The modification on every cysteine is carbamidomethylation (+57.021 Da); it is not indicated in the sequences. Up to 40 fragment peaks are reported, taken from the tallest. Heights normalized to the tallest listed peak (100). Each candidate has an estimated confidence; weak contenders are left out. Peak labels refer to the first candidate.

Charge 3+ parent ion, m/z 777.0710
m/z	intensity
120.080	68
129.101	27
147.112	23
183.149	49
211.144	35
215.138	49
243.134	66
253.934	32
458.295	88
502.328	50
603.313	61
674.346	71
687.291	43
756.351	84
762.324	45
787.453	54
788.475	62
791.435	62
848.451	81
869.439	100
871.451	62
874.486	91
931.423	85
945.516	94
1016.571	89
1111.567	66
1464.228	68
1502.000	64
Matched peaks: [(147.112, "y1 +K"), (502.328, "y4 +LLE"), (787.453, "y7 +GLD"), (874.486, "y8 +S"), (945.516, "y9 +A"), (1016.571, "y10 +A"), (674.346, "y13 2+ +EMA"), (756.351, "b7"), (869.439, "b8 +I"), (1111.567, "b10 +IE"), (129.101, "y1-H2O"), (215.138, "internal-IE-CO"), (243.134, "internal-IE")]
Best hit: ADEQQIAIIEMAAASGLDLLEK (prob. 0.90)
Mods: none
Precursor error: +1.2 ppm
Backbone bonds with an ion: 10 of 21
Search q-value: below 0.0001
Observed mass: 2328.191 Da

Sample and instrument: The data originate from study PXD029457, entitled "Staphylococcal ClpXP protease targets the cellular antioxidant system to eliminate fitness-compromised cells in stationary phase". The biological material was derived from Staphylococcus aureus. The protease here was trypsin. Mass spectrometer used: Orbitrap Fusion Lumos.